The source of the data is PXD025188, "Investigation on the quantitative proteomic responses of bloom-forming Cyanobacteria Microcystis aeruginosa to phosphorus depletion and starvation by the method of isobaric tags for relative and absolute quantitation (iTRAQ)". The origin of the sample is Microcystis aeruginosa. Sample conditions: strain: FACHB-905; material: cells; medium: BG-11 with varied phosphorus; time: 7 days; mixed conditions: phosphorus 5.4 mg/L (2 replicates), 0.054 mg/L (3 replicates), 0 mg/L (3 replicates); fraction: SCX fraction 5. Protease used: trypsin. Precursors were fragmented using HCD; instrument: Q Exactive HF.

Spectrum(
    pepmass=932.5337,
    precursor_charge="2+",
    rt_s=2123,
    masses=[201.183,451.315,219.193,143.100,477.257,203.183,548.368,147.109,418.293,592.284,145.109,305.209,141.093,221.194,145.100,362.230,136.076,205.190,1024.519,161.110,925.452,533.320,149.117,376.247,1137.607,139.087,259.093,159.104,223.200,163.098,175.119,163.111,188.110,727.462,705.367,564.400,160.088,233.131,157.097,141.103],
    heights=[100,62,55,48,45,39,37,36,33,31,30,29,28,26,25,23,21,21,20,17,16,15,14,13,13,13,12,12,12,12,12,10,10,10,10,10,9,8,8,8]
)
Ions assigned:
136.076 immonium Y
305.209 cleaved tag
362.230 b1
451.315 y1
477.257 b2
564.400 y2
592.284 b3
705.367 b4
727.462 y3
925.452 b6
1024.519 b7
1137.607 b8
Peptide candidates:
1. [iTRAQ8plex]-GN[Deamidated]DIYGVIYLK[iTRAQ8plex] | near certain, 99%
PTMs: an iTRAQ 8-plex tag on the N-terminus, deamidation on N2 and an iTRAQ 8-plex tag on K11 | Calculated monoisotopic mass: 1863.0603 Da | Precursor mass error: -4.0 ppm | Intensity explained: 30% | Backbone bonds with an ion: 9 of 10 | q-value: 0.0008 | Source protein: Potassium-transporting ATPase ATP-binding subunit (kdpB, B0JJ96) | Location: 475-485 | Neutral mass: 1863.053 Da